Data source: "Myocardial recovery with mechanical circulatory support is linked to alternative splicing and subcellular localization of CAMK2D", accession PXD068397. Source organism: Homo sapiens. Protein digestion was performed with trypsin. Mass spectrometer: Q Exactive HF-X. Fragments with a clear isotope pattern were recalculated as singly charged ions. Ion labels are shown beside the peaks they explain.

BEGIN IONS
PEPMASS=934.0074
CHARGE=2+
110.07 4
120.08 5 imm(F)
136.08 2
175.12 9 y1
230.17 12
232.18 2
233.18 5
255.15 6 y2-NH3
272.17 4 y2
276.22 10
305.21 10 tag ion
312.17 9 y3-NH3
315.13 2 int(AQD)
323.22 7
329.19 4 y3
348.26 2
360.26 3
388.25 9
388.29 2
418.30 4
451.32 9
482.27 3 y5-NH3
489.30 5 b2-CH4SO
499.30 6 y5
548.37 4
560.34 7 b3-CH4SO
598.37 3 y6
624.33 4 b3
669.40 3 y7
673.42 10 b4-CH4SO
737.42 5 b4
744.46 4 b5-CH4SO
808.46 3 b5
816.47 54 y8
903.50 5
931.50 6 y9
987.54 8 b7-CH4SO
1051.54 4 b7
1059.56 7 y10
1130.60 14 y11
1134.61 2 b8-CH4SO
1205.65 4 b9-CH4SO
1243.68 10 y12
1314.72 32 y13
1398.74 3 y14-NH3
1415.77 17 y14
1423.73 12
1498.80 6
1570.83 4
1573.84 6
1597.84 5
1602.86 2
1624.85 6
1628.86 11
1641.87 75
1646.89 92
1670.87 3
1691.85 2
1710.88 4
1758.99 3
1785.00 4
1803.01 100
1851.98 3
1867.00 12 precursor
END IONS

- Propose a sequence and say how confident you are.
  [+304.2071]-M[+15.9949]TALAQDFAVGLGPR
Certainty: firm